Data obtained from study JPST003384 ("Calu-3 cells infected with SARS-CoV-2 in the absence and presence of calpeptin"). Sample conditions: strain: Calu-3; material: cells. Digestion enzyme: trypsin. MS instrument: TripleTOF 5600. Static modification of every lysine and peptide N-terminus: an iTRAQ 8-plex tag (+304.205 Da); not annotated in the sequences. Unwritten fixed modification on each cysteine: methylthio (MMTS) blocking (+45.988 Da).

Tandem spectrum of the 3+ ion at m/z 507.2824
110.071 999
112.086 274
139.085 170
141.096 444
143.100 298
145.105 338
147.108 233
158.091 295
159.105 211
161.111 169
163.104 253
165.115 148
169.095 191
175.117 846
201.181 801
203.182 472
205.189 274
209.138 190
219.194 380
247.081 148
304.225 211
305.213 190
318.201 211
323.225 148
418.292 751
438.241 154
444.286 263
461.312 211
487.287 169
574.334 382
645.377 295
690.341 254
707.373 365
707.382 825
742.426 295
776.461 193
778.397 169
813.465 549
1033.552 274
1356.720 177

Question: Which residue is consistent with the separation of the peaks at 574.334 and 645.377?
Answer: The difference is 71.043, which corresponds to alanine (A), residue mass 71.037.

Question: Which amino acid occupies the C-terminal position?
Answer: Arginine, R.

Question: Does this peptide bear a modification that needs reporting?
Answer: No, there is none to report.

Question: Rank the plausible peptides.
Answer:
1) RMDAPASAAAVR 0.99

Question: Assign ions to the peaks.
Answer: 158.091 -> y1-NH3, 175.117 -> y1, 305.213 -> tag ion, 438.241 -> b5²⁺, 461.312 -> b1, 574.334 -> y6, 645.377 -> y7, 690.341 -> b3-NH3, 707.382 -> b3, 742.426 -> y8, 813.465 -> y9, 1033.552 -> b7

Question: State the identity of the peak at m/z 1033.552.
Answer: m/z 1033.552 represents b7, namely the first 7 residues (RMDAPAS), charge 1+.